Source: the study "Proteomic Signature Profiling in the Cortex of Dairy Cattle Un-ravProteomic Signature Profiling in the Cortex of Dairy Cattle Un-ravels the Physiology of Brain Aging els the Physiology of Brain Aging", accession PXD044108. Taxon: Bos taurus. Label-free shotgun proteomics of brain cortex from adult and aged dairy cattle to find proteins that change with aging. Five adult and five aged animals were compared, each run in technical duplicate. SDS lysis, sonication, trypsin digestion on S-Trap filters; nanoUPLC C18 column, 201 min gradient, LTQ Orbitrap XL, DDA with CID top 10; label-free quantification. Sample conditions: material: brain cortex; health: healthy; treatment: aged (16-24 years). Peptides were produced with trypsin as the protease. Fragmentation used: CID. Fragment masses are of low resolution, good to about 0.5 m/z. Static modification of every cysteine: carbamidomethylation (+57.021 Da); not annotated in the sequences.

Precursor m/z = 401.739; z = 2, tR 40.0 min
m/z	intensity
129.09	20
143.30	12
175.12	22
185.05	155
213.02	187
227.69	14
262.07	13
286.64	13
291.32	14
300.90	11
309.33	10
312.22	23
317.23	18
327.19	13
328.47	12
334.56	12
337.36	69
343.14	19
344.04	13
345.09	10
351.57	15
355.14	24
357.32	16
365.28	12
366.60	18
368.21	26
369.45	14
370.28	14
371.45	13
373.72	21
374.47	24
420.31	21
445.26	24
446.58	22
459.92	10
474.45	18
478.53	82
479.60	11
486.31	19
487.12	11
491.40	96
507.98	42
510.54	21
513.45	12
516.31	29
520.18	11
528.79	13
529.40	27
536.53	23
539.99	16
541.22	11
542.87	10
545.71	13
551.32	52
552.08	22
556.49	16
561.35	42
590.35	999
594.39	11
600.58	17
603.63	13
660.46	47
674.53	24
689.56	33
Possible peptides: {"IVVAEGSK": "98%"}
Modifications: none | Elemental formula: C35H63N9O12 | Share of listed intensity explained: 59% | Bond coverage: 4 of 7 | Order not shown by the fragments: E5-K8
Peak identities: 185.05: a2; 213.02: b2; 312.22: b3; 420.31: y4; 491.40: y5; 551.32: b6-H2O; 590.35: y6; 689.56: y7